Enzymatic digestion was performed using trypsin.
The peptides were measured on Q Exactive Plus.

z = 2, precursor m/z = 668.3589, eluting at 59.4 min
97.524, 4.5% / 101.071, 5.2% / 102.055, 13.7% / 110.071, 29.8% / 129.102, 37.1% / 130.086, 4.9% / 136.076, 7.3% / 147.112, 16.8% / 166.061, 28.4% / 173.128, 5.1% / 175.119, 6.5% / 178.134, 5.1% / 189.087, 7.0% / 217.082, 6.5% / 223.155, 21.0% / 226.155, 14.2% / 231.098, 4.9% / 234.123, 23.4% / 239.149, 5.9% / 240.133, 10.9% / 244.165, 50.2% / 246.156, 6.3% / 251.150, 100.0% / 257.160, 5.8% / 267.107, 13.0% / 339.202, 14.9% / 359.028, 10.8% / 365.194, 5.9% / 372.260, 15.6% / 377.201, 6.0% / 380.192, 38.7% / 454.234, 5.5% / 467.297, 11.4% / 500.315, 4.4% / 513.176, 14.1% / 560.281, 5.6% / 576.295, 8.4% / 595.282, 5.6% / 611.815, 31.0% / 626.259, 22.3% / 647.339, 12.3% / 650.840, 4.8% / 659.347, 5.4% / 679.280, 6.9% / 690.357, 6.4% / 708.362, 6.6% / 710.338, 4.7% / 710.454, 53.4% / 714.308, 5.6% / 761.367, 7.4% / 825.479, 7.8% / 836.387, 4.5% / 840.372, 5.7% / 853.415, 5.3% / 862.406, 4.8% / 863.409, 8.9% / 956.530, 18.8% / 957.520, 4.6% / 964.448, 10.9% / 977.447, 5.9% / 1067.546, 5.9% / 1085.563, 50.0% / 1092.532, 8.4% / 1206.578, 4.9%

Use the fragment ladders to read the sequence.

Precursor neutral mass is 1334.703 Da (m/z 668.3589, charge state 2+).

Stepping through the y ions from the C-terminus, beginning from water plus a proton (19.018):
y1 147.112: +128.094 = K
y2 244.165: +97.053 = P
y3 372.260: +128.095 = K
y4 500.315: +128.055 = Q
y6 710.454: +210.139 = perhaps L/I + P (order unknown)
y7 825.479: +115.025 = D
y8 956.530: +131.051 = M
y9 1085.563: +129.033 = E
Last y -> MH+ (whole peptide): 250.15 = perhaps H + L/I (order unknown)

Take a proton (1.007) as the start and read the b series from the N-terminus:
b2 251.150: +250.143 = perhaps H + L/I (order unknown)
b3 380.192: +129.042 = E
b5 626.259: +246.067 = perhaps D + M (order unknown)
b7 836.387: +210.128 = perhaps L/I + P (order unknown)
b8 964.448: +128.061 = Q
From the end of the b ladder to the whole peptide (MH+, less water): 353.25 = unidentified residues

Partial sequence: <250.143>EMD<210.128>QKPK.

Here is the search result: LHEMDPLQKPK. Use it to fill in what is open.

Gap 250.143 -> LH (250.143)
Gap 210.128 -> PL (210.137)
Its calculated mass is 1334.702 Da, and the precursor gives 1334.703.

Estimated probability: 99%
Identified fragments: 147.112 y1 | 244.165 y2 | 372.260 y3 | 500.315 y4 | 710.454 y6 | 825.479 y7 | 956.530 y8 | 1085.563 y9 | 611.815 y10^2+ | 251.150 b2 | 380.192 b3 | 626.259 b5 | 836.387 b7 | 964.448 b8 | 129.102 y1-H2O | 130.086 y1-NH3 | 226.155 y2-H2O | 1067.546 y9-H2O | 223.155 a2 | 659.347 precursor-H2O^2+ | 257.160 internal QK | 267.107 internal HE | 339.202 internal PLQ | 467.297 internal PLQK | 513.176 internal HEMD | 101.071 immonium Q | 102.055 immonium E | 110.071 immonium H